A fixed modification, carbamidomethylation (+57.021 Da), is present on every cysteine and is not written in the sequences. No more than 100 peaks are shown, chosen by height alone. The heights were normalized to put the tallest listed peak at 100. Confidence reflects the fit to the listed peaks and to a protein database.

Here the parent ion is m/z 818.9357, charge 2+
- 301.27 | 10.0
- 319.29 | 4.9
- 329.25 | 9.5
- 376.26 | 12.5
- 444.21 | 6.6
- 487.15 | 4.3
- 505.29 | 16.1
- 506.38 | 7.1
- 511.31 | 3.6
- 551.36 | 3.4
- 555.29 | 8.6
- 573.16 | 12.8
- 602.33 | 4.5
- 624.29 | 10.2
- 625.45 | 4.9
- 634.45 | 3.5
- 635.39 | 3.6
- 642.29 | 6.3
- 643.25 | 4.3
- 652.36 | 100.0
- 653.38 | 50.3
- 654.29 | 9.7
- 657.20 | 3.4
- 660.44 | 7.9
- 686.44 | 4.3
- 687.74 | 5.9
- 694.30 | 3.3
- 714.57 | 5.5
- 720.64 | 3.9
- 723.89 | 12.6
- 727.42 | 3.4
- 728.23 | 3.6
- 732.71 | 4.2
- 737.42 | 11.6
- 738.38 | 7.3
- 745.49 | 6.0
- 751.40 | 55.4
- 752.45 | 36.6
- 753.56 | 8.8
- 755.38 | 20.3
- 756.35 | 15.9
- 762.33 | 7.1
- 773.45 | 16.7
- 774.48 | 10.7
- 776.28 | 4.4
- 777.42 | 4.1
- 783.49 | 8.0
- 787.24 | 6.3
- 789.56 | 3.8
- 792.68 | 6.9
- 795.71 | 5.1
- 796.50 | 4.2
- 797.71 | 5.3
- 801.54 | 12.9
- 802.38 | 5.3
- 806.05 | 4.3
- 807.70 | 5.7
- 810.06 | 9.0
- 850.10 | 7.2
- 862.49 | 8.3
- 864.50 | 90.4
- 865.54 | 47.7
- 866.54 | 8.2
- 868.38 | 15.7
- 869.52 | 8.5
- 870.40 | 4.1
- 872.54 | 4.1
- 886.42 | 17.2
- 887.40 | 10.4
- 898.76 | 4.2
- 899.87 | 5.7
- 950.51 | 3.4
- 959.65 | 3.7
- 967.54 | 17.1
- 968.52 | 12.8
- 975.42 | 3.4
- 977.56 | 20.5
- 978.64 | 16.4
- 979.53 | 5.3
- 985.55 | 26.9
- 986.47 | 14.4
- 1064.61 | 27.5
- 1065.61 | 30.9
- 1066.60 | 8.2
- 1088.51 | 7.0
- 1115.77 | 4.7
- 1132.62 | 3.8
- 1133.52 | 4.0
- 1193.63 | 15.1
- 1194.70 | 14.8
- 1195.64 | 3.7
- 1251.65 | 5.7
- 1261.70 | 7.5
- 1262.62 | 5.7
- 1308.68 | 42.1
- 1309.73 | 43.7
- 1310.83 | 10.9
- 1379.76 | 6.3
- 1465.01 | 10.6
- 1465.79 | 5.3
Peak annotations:
319.29  y3 +TAK
376.26  y4 +G
505.29  y5 +E
652.36  y6 +F
751.40  y7 +V
864.50  y8 +L
977.56  y9 +I
1064.61  y10 +S
1193.63  y11 +E
1308.68  y12 +D
329.25  b4
444.21  b5 +D
573.16  b6 +E
660.44  b7 +S
773.45  b8 +I
886.42  b9 +L
985.55  b10 +V
1132.62  b11 +F
1261.70  b12 +E
635.39  y6-NH3
959.65  y9-H2O
723.89  y14-H2O++
555.29  b6-H2O
642.29  b7-H2O
755.38  b8-H2O
868.38  b9-H2O
967.54  b10-H2O
301.27  a4 or y3-H2O
810.06  precursor-H2O++
506.38  y5 isotope
653.38  y6 isotope
774.48  b8 isotope
865.54  y8 isotope
869.52  b9-H2O isotope
887.40  b9 isotope
968.52  b10-H2O isotope
978.64  y9 isotope
986.47  b10 isotope
1262.62  b12 isotope
Peptide: TAGVDESILVFEGTAK
Estimated confidence: 0.99
Modified residues: none
Chemical formula: C72H117N17O26
Calculated monoisotopic mass: 1635.8356 Da
Error: +13.0 ppm
Bond coverage: 10 of 15
Precursor neutral mass: 1635.857 Da

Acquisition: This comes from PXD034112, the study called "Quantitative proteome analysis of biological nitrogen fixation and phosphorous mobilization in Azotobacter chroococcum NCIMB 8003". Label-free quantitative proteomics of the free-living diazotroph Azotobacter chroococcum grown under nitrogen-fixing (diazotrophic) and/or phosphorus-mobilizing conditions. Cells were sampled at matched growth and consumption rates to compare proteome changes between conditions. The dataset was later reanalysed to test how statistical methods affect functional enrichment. Cells washed in phosphate buffer, sonicated, proteins precipitated with 2D Clean-Up kit, resuspended in urea buffer; label-free LC-MS/MS on Orbitrap Fusion. The sample: organism: Azotobacter chroococcum; strain: NCIMB 8003; material: cells. enzyme=trypsin. Measured on Orbitrap Fusion (CID). Fragment masses are of low resolution, good to about 0.5 m/z.